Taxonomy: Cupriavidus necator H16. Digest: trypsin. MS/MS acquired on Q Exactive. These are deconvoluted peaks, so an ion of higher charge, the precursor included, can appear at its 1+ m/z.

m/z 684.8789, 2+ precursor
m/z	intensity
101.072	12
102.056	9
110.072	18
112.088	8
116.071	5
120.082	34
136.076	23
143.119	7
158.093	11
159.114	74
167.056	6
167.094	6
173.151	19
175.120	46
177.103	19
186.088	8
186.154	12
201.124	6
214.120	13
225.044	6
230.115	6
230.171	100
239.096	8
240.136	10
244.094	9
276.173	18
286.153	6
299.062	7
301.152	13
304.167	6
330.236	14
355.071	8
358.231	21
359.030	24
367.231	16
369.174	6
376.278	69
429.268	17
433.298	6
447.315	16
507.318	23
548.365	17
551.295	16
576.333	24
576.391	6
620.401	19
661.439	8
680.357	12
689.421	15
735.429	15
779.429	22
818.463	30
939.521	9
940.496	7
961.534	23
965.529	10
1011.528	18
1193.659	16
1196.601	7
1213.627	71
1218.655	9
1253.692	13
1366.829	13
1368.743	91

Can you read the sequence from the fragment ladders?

The precursor appears at m/z 684.8789 with charge 2+; its neutral mass is 1367.743 Da.

Starting from water plus a proton (19.018), the y series reads from the C-terminus:
y1 175.120: +156.102 = R
y ion 551.295: +376.175 = residues not identified by this step
y ion 940.496: +389.201 = residues not identified by this step
y ion 1011.528: +71.032 = A
From: last y ion; to: whole peptide (MH+); difference: 357.22 = Q with the terminal +229.16

We read the b series from the N-terminus, starting from a proton (1.007):
b1 358.231: +357.224 = Q with the terminal +229.16
b2 429.268: +71.037 = A
b3 576.333: +147.065 = F
b4 689.421: +113.088 = L/I
b5 818.463: +129.042 = E
b6 965.529: +147.066 = F
Beyond the last b ion, up to the whole peptide (MH+, less water): 385.21 = residues not identified by this step

From b 965.529, y 175.120 and the neutral mass: 229.11 = a gap that could be Q + T

Partial sequence: [TMT6plex]-QAFLEF(229.11 Da)R. I and L are not distinguished.

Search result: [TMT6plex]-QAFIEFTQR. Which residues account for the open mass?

- TQ: calculated 229.106, observed 229.11
The peptide's calculated mass is 1367.740 Da.

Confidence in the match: secure, 99%
Peak assignments:
101.072: immonium Q
102.056: immonium E
112.088: immonium R-NH3
120.082: immonium F
158.093: y1-NH3
175.120: y1
230.171: whole tag
286.153: y2-NH3
330.236: a1
358.231: b1
429.268: b2
551.295: y4
576.333: b3
689.421: b4
818.463: b5
940.496: y7
965.529: b6
1011.528: y8
1368.743: prec